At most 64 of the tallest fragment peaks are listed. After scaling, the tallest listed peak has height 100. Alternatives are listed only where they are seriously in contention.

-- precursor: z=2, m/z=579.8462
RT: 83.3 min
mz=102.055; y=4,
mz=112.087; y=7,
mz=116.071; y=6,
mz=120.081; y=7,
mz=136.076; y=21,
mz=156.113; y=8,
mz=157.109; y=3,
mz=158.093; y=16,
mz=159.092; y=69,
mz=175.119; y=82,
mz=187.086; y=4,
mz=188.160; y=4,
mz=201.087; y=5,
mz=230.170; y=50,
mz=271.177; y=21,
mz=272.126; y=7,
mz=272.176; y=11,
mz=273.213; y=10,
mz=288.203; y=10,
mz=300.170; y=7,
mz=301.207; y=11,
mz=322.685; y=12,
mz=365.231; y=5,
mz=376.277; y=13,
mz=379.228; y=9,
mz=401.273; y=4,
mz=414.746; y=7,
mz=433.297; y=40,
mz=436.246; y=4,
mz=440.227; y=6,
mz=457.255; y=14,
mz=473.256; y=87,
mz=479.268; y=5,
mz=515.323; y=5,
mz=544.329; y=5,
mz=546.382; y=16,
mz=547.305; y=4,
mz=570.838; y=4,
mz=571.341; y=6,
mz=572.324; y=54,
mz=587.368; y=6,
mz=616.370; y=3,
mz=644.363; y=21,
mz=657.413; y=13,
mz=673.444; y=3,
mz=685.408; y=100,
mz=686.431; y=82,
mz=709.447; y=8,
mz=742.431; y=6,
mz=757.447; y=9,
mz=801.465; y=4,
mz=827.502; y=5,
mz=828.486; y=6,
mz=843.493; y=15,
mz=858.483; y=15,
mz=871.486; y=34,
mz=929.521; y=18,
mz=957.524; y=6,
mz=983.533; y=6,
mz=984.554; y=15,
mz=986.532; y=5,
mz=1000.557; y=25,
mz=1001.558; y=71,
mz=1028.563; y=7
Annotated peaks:
imm R-NH3: 112.087
y1-H2O: 157.109
y1-NH3: 158.093
imm W: 159.092
y1: 175.119
intact tag: 230.170
y2-NH3: 271.177
internal GDV: 272.126
internal LW-CO: 272.176
a1: 273.213
y2: 288.203
internal LW: 300.170
b1: 301.207
y3-NH3: 457.255
b3: 473.256
a4: 544.329
parent-H2O++: 570.838
b4: 572.324
y4: 587.368
a5: 657.413
b5: 685.408
y5: 686.431
y6: 801.465
a6: 843.493
y7: 858.483
b6: 871.486
Sequences that fit:
  [TMT6plex]-AGDVLWLR | 99%
Modifications: a TMT 6/10/11-plex tag on the N-terminus; Formula: C51[13C]4H88N13[15N]O13; Calculated mass: 1157.6760 Da; Explained intensity: 64%; Taxon: Mus musculus; Measured neutral mass: 1157.678 Da; Order not fixed by the main ion series: none

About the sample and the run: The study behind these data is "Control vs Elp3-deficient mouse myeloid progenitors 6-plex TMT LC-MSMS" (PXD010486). Organism(s): Mus musculus. The sample: material: bone marrow myeloid progenitor cells (Lineage- Sca1- Kit+); genotypes mixed: control (Elp3 floxed) and Elp3-deficient (Elp3 floxed vav-iCre), 3 each. The digestion used trypsin. Spectra from Q Exactive.